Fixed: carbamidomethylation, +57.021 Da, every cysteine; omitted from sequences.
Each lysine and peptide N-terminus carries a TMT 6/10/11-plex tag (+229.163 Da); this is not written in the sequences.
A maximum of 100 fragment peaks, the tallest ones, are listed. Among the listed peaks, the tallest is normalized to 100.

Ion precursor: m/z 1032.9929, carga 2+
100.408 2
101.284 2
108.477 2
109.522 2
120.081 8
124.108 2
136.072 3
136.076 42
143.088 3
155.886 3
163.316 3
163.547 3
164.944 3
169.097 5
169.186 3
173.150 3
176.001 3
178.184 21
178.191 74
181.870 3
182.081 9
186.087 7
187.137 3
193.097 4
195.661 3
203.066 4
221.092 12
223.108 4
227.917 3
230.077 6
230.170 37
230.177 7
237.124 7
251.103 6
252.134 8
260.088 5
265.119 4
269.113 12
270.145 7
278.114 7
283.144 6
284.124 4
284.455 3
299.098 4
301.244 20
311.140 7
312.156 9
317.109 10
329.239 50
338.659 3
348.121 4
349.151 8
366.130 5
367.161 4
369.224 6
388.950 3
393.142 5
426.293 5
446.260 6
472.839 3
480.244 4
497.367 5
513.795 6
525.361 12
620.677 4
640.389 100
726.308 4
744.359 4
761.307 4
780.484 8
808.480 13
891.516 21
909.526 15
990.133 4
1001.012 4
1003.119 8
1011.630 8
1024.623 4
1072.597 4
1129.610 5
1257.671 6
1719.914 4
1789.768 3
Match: VPVDPATYGQFYGGDSY 99%
Modifications: only the fixed ones
Elemental formula: C93[13C]4H134N19[15N]O30
Calculated mass: 2063.9679 Da
Error: +1.6 ppm
Explained intensity: 68%
Measured neutral mass: 2063.971 Da
Cleavage: one end was not made by the enzyme
Interpreted peaks:
b4 640.389
b1 329.239
Imm-Y 136.076
tag ion 230.170
b7-H2O 891.516
a1 301.244
b7 909.526
b6 808.480
b3 525.361
y2 269.113
internal-YG 221.092
internal-GGDS 317.109
internal-PVD 312.156
y1 182.081
a6 780.484
Imm-F 120.081
internal-PAT-H2O 252.134
internal-YGQ 349.151
internal-GQ 186.087
internal-TY-CO 237.124
internal-FY 311.140
internal-YGG 278.114
internal-PAT 270.145
y2-H2O 251.103
b10 1257.671
internal-FY-CO 283.144
internal-GGD 230.077
b2 426.293
y3-H2O 366.130
internal-GDS 260.088
a3 497.367
b9 1129.610
internal-YGGD 393.142
internal-PA 169.097
b8 1072.597
internal-PVDPA 480.244
internal-TY 265.119
internal-DPA 284.124
internal-YG-CO 193.097
internal-DS 203.066

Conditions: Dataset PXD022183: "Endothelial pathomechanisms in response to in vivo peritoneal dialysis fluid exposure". Organism: Homo sapiens. The proteins were cleaved with trypsin. Fragmentation was carried out by HCD, with Q Exactive as the instrument.